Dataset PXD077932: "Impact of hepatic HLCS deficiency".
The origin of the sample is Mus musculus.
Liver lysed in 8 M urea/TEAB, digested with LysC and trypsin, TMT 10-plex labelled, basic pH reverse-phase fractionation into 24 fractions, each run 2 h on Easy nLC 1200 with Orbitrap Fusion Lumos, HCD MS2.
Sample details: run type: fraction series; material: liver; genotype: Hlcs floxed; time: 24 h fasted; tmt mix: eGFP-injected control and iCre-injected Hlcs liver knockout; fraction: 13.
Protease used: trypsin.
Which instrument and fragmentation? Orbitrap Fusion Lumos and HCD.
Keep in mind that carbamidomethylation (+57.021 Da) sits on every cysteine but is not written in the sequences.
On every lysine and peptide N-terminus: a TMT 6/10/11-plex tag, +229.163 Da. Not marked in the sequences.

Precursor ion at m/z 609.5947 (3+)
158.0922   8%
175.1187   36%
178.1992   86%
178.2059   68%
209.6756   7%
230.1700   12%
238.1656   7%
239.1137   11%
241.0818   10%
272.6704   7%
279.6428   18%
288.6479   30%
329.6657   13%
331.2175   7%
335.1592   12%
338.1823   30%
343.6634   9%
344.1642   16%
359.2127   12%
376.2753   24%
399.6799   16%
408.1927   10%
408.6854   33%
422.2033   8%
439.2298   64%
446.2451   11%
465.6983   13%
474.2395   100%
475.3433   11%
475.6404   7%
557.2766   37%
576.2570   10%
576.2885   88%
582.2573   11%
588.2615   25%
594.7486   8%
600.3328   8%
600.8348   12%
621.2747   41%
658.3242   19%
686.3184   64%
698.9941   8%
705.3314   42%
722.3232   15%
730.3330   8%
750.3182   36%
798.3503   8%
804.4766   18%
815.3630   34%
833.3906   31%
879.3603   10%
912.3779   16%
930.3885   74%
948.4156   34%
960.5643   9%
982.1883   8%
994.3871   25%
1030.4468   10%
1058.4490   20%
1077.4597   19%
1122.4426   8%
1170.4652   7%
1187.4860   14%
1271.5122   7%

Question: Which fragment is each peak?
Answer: b2 = 474.2395; y4 = 576.2885; b6-64 = 930.3885; b4-64 = 686.3184; y3 = 439.2298; y5 = 705.3314; b3 = 621.2747; b3-64 = 557.2766; y1 = 175.1187; b4 = 750.3182; y7 = 948.4156; b5-64 = 815.3630; y6-17^2+ = 408.6854; y6 = 833.3906; y4^2+ = 288.6479; y2 = 338.1823; precursor-64^3+ = 588.2615; b6 = 994.3871; b7-64 = 1058.4490; y8 = 1077.4597; y4-18^2+ = 279.6428; y5-18^2+ = 344.1642; a4 = 722.3232; b8-64 = 1187.4860; cleaved tag = 230.1700; b1 = 359.2127; a2 = 446.2451; internal HT = 239.1137; b5 = 879.3603; y6-18^2+ = 408.1927; y3-17 = 422.2033; y1-17 = 158.0922; b7 = 1122.4426; y9-18^2+ = 594.7486; a1 = 331.2175

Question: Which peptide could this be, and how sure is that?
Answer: {"EDM[Oxidation]EEDQEHTYR": "99%"}

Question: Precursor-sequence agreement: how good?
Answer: From the calculated m/z, 609.5949, an error of -0.3 ppm follows.

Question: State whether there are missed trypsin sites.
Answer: Count: 0.